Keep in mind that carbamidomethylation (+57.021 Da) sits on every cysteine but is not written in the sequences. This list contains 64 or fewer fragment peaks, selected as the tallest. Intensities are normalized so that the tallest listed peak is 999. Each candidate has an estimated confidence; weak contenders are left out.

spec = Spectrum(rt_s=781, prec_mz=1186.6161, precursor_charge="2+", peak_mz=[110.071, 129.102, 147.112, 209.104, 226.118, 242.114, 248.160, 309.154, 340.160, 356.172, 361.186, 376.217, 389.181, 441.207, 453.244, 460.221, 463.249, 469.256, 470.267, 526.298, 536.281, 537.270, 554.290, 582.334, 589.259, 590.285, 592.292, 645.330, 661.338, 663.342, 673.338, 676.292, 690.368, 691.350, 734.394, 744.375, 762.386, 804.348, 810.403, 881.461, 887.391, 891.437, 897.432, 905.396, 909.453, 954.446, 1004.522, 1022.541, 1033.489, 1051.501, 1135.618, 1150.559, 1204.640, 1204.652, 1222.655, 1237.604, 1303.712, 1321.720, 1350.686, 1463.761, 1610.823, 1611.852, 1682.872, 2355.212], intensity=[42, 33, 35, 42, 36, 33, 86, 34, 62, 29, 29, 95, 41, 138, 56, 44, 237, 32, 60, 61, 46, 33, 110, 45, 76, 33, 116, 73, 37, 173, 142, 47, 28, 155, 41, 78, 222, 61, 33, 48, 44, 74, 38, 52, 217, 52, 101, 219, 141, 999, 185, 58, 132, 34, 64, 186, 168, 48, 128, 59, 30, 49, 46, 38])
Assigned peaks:
- 147.112: y1 +K
- 248.160: y2 +T
- 376.217: y4 +GA
- 463.249: y5 +S
- 592.292: y6 +E
- 810.403: y8 +FA
- 897.432: y9 +S
- 954.446: y10 +G
- 1051.501: y11 +P
- 1150.559: y12 +V
- 1237.604: y13 +S
- 1350.686: y14 +I
- 1463.761: y15 +L
- 1610.823: y16 +F
- 441.207: b4
- 554.290: b5 +L
- 691.350: b6 +H
- 762.386: b7 +A
- 909.453: b8 +F
- 1022.541: b9 +L
- 1135.618: b10 +I
- 1222.655: b11 +S
- 1321.720: b12 +V
- 129.102: y1-H2O
- 1033.489: y11-H2O
- 309.154: b3-H2O
- 536.281: b5-H2O
- 537.270: b5-NH3
- 673.338: b6-H2O
- 744.375: b7-H2O
- 891.437: b8-H2O
- 1004.522: b9-H2O
- 1204.652: b11-H2O
- 1303.712: b12-H2O
- 526.298: a5
- 734.394: a7
- 881.461: a8
- 209.104: HA internal
- 226.118: PQ internal
- 242.114: PGS internal
- 340.160: PQN internal
- 356.172: HAF internal
- 389.181: PGSF internal
- 453.244: PQNL internal
- 469.256: LHAF internal
- 589.259: PGSFAE internal
- 661.338: PQNLHA internal
- 110.071: imm. H
Candidates: {"TPQNLHAFLISVPGSFAESGATK": "secure"}
Modifications: none; Precursor error: +0.2 ppm; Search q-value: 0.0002; Residues the ladder does not order: T1-N4, F16-A17, G20-A21

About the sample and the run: Conditions of this sample: material: cells. Proteins were digested with trypsin. Spectra were acquired on Orbitrap Fusion Lumos.